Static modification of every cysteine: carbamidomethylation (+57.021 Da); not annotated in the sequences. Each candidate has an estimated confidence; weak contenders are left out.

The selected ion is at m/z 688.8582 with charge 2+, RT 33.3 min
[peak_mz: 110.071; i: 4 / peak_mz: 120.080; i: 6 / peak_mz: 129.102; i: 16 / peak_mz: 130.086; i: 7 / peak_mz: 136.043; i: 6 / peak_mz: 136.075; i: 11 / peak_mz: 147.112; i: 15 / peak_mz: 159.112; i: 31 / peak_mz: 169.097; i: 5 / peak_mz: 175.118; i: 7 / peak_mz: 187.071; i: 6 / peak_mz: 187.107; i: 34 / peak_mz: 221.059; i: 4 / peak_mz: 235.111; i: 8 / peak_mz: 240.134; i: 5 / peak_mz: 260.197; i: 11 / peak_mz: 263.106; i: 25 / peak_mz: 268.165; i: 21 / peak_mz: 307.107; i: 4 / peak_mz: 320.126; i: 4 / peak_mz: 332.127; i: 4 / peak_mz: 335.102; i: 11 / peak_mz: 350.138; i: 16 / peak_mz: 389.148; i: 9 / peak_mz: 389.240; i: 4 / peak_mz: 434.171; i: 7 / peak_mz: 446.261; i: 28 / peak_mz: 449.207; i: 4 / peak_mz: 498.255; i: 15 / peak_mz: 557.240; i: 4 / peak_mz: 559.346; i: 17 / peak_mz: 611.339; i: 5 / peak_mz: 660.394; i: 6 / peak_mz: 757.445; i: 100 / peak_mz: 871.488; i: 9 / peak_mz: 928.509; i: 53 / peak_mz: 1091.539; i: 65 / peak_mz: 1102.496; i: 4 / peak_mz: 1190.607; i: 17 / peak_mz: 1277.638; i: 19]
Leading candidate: VSVM(+31.99)GNPTLGEIK, probable, 90%
PTMs: dioxidation on M4; Error: +0.1 ppm; Precursor neutral mass: 1375.702 Da
Peaks accounted for:
| m/z | ion |
|---|---|
| 129.102 | y1-H2O+ |
| 130.086 | y1-NH3+ |
| 147.112 | y1+ |
| 159.112 | a2+ |
| 169.097 | b2-H2O+ |
| 187.071 | internal GE |
| 187.107 | b2+ |
| 221.059 | internal M(+31.99)G |
| 235.111 | internal VM(+31.99)-CO |
| 260.197 | y2+ |
| 263.106 | internal VM(+31.99) |
| 268.165 | b3-H2O+ |
| 320.126 | internal VM(+31.99)G |
| 332.127 | internal SVM(+31.99)-H2O |
| 335.102 | internal M(+31.99)GN |
| 350.138 | internal SVM(+31.99) |
| 389.240 | y3+ |
| 434.171 | internal VM(+31.99)GN |
| 446.261 | y4+ |
| 449.207 | b4+ |
| 498.255 | internal PTLGE |
| 559.346 | y5+ |
| 611.339 | internal PTLGEI |
| 660.394 | y6+ |
| 757.445 | y7+ |
| 871.488 | y8+ |
| 928.509 | y9+ |
| 1091.539 | y10+ |
| 1190.607 | y11+ |
| 1277.638 | y12+ |

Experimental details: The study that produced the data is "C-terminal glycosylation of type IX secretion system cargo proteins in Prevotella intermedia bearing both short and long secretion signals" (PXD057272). The origin of the sample is Prevotella intermedia ATCC 25611 = DSM 20706. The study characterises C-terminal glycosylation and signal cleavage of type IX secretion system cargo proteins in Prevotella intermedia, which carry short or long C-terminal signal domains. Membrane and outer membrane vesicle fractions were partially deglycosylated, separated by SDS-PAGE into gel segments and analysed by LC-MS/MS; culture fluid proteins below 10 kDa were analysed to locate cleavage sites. Protease used: trypsin. Tandem mass spectra were obtained on Orbitrap Fusion Lumos.